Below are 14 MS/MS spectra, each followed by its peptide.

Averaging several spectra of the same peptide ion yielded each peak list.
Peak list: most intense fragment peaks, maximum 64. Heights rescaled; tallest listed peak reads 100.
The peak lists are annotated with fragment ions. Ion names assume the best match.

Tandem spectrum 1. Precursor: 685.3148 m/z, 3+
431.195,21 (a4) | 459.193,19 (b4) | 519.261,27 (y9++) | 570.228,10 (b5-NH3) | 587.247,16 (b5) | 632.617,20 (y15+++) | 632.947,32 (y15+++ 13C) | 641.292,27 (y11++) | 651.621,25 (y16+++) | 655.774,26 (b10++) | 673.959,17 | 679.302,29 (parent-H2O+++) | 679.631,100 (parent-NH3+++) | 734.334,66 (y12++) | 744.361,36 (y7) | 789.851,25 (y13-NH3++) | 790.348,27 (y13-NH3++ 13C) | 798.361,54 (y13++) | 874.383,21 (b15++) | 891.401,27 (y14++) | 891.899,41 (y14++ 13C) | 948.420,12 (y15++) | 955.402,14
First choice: TGNWQWEDHRPPSGVC(+57.02)K
Match probability: 99%

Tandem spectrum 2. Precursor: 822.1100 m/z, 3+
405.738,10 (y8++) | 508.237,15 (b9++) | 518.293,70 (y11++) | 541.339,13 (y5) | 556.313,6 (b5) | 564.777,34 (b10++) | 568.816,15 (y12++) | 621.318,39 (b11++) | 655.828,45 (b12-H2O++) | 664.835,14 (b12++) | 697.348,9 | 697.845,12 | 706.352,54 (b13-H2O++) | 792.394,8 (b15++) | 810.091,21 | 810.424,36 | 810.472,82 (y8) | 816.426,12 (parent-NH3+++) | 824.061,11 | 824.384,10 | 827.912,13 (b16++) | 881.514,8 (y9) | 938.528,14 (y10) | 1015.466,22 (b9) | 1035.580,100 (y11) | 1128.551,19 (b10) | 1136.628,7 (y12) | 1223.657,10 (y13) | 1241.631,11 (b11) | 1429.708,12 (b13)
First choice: RGTLQSDQELLSTPGAPTAPIVGR
Match probability: 90%

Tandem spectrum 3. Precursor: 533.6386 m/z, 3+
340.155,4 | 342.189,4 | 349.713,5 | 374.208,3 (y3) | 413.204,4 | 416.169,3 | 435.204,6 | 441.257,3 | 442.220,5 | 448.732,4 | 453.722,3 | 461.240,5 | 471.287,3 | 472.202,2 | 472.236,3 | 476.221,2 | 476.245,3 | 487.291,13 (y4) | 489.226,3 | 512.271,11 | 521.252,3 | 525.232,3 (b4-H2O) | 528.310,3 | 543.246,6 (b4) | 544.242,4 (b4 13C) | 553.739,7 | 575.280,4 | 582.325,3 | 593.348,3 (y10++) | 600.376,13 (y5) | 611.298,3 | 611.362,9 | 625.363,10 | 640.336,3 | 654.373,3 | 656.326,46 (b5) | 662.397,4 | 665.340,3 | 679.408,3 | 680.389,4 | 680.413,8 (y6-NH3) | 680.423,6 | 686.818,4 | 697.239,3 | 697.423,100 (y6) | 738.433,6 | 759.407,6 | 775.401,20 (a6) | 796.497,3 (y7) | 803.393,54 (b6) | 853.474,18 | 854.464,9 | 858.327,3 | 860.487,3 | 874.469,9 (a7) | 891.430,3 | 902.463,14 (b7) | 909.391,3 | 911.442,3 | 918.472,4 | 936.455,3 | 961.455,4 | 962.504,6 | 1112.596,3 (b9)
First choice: RQEELFVPLIQAR
Match probability: 99%

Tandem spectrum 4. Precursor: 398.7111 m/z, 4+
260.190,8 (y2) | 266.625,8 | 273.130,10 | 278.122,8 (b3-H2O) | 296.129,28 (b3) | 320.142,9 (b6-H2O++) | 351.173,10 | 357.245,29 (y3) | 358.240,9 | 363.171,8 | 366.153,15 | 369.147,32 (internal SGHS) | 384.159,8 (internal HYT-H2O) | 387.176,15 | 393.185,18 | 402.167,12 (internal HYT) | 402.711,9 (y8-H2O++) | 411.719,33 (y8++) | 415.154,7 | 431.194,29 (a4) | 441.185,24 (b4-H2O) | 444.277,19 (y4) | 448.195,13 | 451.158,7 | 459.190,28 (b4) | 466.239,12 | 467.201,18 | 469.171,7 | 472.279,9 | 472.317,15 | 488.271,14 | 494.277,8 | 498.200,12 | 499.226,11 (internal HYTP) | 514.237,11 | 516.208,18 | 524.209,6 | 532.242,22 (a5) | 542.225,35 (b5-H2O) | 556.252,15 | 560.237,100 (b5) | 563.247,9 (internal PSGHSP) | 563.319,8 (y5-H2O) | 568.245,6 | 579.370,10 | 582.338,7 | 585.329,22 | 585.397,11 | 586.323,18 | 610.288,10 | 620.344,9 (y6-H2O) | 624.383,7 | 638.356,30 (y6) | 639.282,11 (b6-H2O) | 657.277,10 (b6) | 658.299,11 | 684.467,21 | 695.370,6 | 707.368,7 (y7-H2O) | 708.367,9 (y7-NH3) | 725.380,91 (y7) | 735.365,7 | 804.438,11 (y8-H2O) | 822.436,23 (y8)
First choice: TGHYTPLPSGHSPLK
Match probability: 99%

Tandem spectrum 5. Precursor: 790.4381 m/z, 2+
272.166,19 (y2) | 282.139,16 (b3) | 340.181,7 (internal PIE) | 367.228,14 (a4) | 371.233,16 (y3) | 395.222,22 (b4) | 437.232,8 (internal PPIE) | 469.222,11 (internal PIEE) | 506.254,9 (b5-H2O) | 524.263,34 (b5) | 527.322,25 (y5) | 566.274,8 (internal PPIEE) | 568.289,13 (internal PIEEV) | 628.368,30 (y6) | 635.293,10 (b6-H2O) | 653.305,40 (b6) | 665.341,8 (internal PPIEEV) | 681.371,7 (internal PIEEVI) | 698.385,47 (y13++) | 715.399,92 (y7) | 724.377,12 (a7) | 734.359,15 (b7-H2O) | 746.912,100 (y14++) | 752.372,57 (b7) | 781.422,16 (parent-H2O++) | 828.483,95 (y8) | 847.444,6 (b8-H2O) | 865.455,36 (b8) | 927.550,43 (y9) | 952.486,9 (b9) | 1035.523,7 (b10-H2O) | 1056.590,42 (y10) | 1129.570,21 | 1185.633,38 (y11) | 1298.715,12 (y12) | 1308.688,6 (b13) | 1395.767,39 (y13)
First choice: SPPIEEVISTGVVPR
Match probability: 99%

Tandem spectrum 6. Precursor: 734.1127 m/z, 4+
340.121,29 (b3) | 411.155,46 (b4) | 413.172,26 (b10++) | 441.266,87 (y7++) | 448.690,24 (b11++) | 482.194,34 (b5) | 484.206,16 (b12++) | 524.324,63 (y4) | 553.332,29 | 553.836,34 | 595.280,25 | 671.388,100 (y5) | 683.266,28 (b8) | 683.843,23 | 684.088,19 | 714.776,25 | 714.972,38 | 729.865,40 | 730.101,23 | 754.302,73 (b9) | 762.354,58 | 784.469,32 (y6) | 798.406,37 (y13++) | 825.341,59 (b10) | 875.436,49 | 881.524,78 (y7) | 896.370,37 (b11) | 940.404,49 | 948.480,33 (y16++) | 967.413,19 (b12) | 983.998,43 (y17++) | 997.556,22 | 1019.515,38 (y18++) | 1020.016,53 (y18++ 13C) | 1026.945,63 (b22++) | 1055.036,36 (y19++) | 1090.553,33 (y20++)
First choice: SDHAAGSGAAAAATQAHFDSIDPLFHVLR
Match probability: 99%

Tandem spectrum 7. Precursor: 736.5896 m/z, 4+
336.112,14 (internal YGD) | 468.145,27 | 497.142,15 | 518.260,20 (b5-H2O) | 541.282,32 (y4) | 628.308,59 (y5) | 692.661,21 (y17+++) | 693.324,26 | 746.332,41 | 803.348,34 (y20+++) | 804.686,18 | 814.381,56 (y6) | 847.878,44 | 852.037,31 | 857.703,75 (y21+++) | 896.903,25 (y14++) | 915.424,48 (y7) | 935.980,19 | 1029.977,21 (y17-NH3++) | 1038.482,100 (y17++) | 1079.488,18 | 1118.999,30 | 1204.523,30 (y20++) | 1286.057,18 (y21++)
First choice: TATVYGDC(+57.02)PSVVYHDTVYTWSQTHR
Match probability: 90%

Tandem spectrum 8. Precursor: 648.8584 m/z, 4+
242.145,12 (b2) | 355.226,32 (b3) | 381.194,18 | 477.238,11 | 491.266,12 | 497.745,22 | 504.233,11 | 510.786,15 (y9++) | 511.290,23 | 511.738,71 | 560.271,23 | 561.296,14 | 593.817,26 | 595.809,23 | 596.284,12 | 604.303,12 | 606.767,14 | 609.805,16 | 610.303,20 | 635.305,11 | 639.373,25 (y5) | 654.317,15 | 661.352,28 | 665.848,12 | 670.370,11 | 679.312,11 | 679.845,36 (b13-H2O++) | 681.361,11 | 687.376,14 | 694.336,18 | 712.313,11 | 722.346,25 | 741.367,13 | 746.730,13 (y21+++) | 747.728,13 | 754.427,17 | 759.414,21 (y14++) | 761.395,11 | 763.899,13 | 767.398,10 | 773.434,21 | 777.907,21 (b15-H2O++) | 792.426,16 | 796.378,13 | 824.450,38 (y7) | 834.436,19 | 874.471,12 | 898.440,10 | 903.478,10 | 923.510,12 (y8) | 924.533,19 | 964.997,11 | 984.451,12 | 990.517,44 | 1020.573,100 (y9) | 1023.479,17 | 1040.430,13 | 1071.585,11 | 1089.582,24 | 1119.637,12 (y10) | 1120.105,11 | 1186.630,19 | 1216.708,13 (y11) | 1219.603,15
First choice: QLIPGGVLC(+57.02)HPGFPVPVANHLELK
Match probability: 90%

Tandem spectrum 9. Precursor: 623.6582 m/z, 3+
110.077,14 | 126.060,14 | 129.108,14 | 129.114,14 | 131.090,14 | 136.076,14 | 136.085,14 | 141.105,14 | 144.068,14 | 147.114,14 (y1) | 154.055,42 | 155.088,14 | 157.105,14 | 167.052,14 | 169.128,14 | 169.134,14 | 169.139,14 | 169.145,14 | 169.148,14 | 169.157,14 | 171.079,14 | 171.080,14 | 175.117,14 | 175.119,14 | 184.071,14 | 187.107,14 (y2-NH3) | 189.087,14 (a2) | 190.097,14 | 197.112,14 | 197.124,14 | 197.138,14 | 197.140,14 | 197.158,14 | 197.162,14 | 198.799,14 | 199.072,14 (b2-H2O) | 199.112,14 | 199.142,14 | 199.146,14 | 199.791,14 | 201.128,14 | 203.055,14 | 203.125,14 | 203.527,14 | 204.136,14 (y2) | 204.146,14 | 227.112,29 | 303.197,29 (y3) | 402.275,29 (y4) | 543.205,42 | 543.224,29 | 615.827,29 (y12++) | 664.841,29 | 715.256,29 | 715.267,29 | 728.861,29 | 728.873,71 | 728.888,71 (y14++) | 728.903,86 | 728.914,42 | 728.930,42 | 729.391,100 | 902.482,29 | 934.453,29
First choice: SEPVPESNDGDVKIVVGK
Match probability: 90%

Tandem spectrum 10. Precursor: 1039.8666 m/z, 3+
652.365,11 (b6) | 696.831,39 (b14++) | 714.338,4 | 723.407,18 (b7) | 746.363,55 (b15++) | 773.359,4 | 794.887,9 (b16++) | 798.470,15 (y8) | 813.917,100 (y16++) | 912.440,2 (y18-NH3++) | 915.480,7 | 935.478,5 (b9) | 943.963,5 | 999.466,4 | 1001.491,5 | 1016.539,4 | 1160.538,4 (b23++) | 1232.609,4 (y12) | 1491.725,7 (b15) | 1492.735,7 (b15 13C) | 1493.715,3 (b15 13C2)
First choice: RPDAIVAPDPSSADVPPSLDFGDPASLAALR
Match probability: 90%

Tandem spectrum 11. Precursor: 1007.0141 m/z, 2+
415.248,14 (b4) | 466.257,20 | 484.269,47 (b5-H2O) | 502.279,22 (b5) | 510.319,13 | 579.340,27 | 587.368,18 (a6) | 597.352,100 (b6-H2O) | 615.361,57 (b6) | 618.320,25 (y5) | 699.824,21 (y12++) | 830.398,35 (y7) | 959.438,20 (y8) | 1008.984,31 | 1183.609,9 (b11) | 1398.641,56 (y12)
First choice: TLLSSIPENVEPDPTLC(+57.02)K
Match probability: 90%

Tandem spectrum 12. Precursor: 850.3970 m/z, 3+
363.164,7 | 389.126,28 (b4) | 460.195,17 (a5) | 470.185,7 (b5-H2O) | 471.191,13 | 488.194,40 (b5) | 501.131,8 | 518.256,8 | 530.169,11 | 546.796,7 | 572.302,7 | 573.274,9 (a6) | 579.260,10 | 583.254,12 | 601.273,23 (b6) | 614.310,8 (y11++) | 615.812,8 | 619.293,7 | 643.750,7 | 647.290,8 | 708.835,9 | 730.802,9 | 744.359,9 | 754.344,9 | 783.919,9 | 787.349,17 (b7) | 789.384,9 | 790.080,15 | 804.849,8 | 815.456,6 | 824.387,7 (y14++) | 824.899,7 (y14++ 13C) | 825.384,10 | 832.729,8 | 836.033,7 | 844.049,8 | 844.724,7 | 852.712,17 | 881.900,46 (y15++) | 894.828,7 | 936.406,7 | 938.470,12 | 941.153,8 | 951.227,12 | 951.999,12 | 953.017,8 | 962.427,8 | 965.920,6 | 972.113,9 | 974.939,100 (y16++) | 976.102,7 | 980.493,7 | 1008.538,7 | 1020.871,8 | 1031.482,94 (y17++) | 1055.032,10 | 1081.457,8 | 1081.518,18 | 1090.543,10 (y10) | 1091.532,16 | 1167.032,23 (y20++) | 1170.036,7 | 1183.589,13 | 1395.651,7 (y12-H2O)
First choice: SEDGVLWDSFWHPTDTILSGMR
Match probability: 90%

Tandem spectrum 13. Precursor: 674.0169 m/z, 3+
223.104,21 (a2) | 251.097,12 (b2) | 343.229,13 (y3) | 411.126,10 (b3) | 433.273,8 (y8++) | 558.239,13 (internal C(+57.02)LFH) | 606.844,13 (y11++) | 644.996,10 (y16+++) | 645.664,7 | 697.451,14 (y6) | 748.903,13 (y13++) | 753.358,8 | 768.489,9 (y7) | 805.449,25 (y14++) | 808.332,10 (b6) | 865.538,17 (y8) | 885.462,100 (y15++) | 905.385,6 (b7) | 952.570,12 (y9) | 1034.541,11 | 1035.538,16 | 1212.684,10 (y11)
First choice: SYC(+57.02)LFHPYSPAQLLPVK
Match probability: 99%

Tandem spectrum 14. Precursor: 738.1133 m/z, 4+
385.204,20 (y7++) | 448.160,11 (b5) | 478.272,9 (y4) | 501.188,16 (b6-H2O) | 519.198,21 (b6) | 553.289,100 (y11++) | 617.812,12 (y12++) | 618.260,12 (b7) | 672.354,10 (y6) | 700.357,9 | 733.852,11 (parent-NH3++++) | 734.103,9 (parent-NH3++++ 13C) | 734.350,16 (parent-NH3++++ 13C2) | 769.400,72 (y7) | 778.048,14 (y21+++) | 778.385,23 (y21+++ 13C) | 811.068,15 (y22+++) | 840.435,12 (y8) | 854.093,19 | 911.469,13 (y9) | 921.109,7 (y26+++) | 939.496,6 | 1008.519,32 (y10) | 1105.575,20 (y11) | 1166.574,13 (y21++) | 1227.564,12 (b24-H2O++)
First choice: STDSGAVC(+57.02)QFIVHELAEPPAAPGHGVFR
Match probability: 90%

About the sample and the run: The sample was obtained from Zea mays. Fragmentation used: CID.